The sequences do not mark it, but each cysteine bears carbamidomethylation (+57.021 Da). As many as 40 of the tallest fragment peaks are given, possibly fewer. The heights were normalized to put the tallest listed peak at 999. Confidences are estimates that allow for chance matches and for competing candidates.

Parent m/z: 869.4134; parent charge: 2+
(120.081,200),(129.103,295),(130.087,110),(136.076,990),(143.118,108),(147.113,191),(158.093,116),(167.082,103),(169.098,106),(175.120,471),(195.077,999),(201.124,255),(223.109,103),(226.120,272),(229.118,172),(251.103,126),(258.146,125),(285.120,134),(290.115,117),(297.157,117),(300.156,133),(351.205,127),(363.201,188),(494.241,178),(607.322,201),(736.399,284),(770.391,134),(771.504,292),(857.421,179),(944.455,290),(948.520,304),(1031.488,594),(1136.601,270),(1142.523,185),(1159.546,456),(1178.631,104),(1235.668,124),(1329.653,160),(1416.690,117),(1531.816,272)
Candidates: {"SAYSGLQSSSYLMSTR": "99%"}
Modifications: none | Calculated mass: 1736.8039 Da | Precursor mass error: +4.8 ppm | From protein: Neurofilament light polypeptide (NEFL, H0W9M5) | Protein positions: 423-438 | Organism: Cavia porcellus | Precursor neutral mass: 1736.812 Da
Marked peaks: {"136.076": "immonium Y", "158.093": "y1-NH3", "175.120": "y1", "223.109": "internal YS-CO", "251.103": "internal YS", "258.146": "internal SGL", "363.201": "y3", "494.241": "y4", "607.322": "y5", "770.391": "y6", "857.421": "y7", "944.455": "y8", "1031.488": "y9", "1142.523": "y10-NH3", "1159.546": "y10", "1329.653": "y12", "1416.690": "y13"}

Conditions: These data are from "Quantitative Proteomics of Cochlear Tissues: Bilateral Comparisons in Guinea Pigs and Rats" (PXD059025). Species in the dataset: Rattus norvegicus and Cavia porcellus. Proteins were cut into peptides with trypsin. Fragment spectra were generated by HCD and measured on Q Exactive.